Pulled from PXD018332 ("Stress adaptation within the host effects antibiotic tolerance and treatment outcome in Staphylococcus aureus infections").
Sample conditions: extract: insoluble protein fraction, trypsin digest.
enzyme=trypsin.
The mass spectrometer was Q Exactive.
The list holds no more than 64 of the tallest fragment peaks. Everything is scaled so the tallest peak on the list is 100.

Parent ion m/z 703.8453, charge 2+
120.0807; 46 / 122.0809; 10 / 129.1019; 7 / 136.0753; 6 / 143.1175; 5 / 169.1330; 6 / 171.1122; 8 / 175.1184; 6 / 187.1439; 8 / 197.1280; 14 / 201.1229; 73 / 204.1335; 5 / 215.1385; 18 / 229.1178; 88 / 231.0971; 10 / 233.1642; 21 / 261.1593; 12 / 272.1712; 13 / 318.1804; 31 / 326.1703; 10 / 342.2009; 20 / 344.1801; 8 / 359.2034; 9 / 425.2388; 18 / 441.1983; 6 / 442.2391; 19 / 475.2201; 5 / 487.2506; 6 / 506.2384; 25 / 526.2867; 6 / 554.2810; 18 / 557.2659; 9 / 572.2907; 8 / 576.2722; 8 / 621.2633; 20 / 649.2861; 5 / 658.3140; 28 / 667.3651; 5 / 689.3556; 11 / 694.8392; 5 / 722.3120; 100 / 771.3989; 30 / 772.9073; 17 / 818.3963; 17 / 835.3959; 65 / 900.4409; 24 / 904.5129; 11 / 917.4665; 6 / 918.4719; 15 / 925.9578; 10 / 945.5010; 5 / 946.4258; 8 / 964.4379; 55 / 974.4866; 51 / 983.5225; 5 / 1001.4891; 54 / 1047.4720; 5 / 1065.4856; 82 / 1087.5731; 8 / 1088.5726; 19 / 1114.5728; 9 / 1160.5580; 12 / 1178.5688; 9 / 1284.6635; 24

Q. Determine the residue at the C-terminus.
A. Residue: arginine (R).

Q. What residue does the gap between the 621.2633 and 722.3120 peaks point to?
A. A residue mass of 101.0477, that of threonine (T), matches the observed gap of 101.0487.

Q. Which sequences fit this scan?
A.
1. DLLTEITDM[Oxidation]SPR, confident

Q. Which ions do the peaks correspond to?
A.
- 175.1184: y1
- 187.1439: int. LT-CO
- 197.1280: int. LT-H2O
- 201.1229: a2
- 215.1385: int. LT
- 229.1178: b2
- 231.0971: int. TE
- 272.1712: y2
- 326.1703: int. LTE-H2O
- 342.2009: b3
- 344.1801: int. LTE
- 359.2034: y3
- 425.2388: b4-H2O
- 442.2391: y4-CH4SO
- 506.2384: y4
- 554.2810: b5-H2O
- 557.2659: y5-CH4SO
- 572.2907: b5
- 621.2633: y5
- 658.3140: y6-CH4SO
- 667.3651: b6-H2O
- 694.8392: prec-H2O 2+
- 722.3120: y6
- 771.3989: y7-CH4SO
- 835.3959: y7
- 900.4409: y8-CH4SO
- 946.4258: y8-H2O
- 964.4379: y8
- 1001.4891: y9-CH4SO
- 1047.4720: y9-H2O
- 1065.4856: y9
- 1114.5728: y10-CH4SO
- 1160.5580: y10-H2O
- 1178.5688: y10